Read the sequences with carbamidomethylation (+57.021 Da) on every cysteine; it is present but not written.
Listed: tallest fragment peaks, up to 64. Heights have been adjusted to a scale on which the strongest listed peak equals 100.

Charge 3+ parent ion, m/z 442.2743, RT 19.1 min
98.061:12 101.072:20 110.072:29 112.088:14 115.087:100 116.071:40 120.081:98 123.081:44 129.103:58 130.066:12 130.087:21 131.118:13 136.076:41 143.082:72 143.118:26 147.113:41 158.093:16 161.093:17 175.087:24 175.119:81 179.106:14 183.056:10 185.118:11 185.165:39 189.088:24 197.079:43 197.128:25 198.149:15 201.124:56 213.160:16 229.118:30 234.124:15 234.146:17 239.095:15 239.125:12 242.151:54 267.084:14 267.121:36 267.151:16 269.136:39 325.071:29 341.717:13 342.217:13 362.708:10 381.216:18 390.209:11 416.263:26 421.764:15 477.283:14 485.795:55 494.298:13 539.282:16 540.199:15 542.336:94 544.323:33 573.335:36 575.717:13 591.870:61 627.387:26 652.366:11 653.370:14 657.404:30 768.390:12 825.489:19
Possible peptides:
1. AAVLQLRPLSTR, confident
Modified residues: none
Monoisotopic mass: 1323.7987 Da
Matched intensity: 38%
Cleavages seen: 7 of 11
From protein: ATPase (AAA+ superfamily) (NITMOv2_3901, A0A0K2GH46)
Taxon: Nitrospira moscoviensis
Labelled peaks:
101.072,immonium Q
112.088,immonium R-17
115.087,a2
143.082,b2
158.093,y1-17
175.119,y1
242.151,b3
416.263,b8-18^2+
421.764,y7^2+
477.283,y8-17^2+
485.795,y8^2+
542.336,y9^2+
573.335,y5
591.870,y10^2+
627.387,y11^2+
825.489,y7-17

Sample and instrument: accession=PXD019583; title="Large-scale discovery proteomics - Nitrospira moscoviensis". Sample organism: Nitrospira moscoviensis. Conditions of this sample: strain: M-1; genome: NZ_CP011801.1; material: cells; medium: NOB mineral salts medium with nitrite; setting: membrane bioreactor, steady state; extract: membrane protein fraction (DDM solubilised). Digestion enzyme: trypsin. MS/MS acquired on Q Exactive.